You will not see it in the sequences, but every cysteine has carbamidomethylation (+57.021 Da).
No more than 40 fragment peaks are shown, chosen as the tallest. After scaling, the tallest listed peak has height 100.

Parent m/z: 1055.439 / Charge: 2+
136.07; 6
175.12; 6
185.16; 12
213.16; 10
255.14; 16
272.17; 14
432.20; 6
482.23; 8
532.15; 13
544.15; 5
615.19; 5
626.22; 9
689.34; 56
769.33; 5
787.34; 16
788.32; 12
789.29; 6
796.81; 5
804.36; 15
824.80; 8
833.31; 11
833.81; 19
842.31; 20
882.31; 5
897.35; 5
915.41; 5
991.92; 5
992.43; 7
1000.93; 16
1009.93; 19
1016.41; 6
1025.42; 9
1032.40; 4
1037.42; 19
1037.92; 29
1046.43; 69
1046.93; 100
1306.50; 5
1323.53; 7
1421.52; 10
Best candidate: VLVDNYFCGAEDGLSCPR with a calcium ion in place of two protons (+37.947 Da); the site is not settled (about even)
Neutral mass: 2108.863 Da
Annotation: 136.07 [imm. Y], 175.12 [y1], 185.16 [a2], 213.16 [b2], 255.14 [y2-17], 272.17 [y2], 432.20 [y3], 689.34 [y6], 787.34 [y7-17], 804.36 [y7], 915.41 [y8-18], 1046.43 [prec-18^2], 1046.93 [prec-17^2], 1306.50 [b11], 1421.52 [b12]

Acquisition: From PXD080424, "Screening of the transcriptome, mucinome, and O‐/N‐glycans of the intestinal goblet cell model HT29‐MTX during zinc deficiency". Derived from Homo sapiens. Enzyme: trypsin. Mass spectrometer: Orbitrap Eclipse. Fragmentation method: HCD.